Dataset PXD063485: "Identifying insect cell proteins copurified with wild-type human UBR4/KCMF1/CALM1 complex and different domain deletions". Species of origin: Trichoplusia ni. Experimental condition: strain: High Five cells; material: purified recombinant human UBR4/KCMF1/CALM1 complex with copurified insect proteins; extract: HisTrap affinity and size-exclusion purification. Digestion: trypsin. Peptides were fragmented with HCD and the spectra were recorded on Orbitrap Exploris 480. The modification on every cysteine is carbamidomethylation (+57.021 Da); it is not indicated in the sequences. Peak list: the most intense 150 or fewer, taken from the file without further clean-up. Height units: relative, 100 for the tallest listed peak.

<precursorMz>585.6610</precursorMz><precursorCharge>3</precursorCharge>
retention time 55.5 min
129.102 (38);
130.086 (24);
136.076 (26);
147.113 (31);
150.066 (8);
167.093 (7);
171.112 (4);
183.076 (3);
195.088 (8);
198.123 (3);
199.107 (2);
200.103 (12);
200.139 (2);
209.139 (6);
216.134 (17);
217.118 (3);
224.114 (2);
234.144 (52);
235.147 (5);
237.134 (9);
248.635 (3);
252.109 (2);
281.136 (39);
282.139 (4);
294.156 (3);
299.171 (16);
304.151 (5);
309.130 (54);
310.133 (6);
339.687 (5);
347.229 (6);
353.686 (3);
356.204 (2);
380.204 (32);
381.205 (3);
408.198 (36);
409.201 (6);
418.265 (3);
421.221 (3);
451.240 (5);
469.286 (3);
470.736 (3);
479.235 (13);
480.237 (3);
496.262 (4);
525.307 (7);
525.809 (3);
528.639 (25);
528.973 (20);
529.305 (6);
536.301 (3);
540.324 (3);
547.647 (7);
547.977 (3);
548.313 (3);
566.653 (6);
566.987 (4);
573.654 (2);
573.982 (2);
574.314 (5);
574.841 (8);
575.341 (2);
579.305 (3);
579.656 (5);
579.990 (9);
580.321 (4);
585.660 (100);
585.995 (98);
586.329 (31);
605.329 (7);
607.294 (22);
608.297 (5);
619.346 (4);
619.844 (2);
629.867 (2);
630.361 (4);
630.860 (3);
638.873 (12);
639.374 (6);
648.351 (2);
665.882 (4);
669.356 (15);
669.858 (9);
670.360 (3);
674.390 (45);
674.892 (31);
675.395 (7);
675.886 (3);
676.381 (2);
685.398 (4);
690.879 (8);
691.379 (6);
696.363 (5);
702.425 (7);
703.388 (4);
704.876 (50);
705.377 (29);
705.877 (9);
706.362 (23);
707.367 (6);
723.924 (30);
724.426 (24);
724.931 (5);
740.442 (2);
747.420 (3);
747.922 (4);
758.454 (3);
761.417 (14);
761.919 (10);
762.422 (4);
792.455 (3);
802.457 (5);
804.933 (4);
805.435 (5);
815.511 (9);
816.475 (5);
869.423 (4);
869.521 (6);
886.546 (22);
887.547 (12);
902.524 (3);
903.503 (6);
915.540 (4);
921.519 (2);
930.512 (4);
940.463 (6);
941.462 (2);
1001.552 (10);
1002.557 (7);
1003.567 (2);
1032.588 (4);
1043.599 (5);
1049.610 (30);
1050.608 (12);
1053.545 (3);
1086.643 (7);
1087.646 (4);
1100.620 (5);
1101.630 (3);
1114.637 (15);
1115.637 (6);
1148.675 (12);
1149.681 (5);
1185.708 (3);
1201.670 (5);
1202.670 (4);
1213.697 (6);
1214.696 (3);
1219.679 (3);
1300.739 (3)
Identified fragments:
  147.113 y1
  234.144 y2
  347.229 y3
  418.265 y4
  702.425 y6
  815.511 y7
  886.546 y8
  1049.610 y9
  525.307 y9++
  1148.675 y10
  574.841 y10++
  638.873 y11++
  674.390 y12++
  723.924 y13++
  792.455 y14++
  528.639 y14+++
  547.647 y15+++
  566.653 y16+++
  309.130 b4
  408.198 b5
  479.235 b6
  607.294 b7
  304.151 b7++
  706.362 b8
  353.686 b8++
  869.423 b9
  940.463 b10
  470.736 b10++
  1053.545 b11
  605.329 b12++
  669.356 b13++
  704.876 b14++
  761.417 b15++
  804.933 b16++
  129.102 y1-H2O
  130.086 y1-NH3
  216.134 y2-H2O
  217.118 y2-NH3
  685.398 y6-NH3
  869.521 y8-NH3
  1032.588 y9-NH3
  629.867 y11-H2O++
  630.361 y11-NH3++
  665.882 y12-NH3++
  696.363 b14-NH3++
  281.136 a4
  380.204 a5
  451.240 a6
  579.656 precursor-H2O+++
  579.990 precursor-NH3+++
  585.660 precursor+++
  167.093 internal GH-CO
  171.112 internal VA
  195.088 internal GH
  200.103 internal AQ
  209.139 internal HV-CO
  237.134 internal HV
  252.109 internal GGH
  294.156 internal GHV
  299.171 internal VAQ
  356.204 internal RQA
  469.286 internal AIRQ
  136.076 immonium Y
  235.147 y2 isotope
  282.139 a4 isotope
  310.133 b4 isotope
  381.205 a5 isotope
  409.201 b5 isotope
  480.237 b6 isotope
  525.809 y9++ isotope
  528.973 y14+++ isotope
  529.305 y14+++ 2nd isotope
  547.977 y15+++ isotope
  548.313 y15+++ 2nd isotope
  566.987 y16+++ isotope
  575.341 y10++ isotope
  580.321 precursor-NH3+++ isotope
  585.995 precursor+++ isotope
  586.329 precursor+++ 2nd isotope
  608.297 b7 isotope
  630.860 y11-NH3++ isotope
  639.374 y11++ isotope
  669.858 b13++ isotope
  670.360 b13++ 2nd isotope
  674.892 y12++ isotope
  675.395 y12++ 2nd isotope
  705.377 b14++ isotope
  705.877 b14++ 2nd isotope
  707.367 b8 isotope
  724.426 y13++ isotope
  724.931 y13++ 2nd isotope
  761.919 b15++ isotope
  762.422 b15++ 2nd isotope
  805.435 b16++ isotope
  887.547 y8 isotope
  941.462 b10 isotope
  1050.608 y9 isotope
  1149.681 y10 isotope
Candidates: {"GGGHVAQVYAIRQAISK": "99%"}
PTMs: none
Calculated mass: 1753.9588 Da
Error: +1.4 ppm
Bonds covered: 16 of 16
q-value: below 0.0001
Measured neutral mass: 1753.961 Da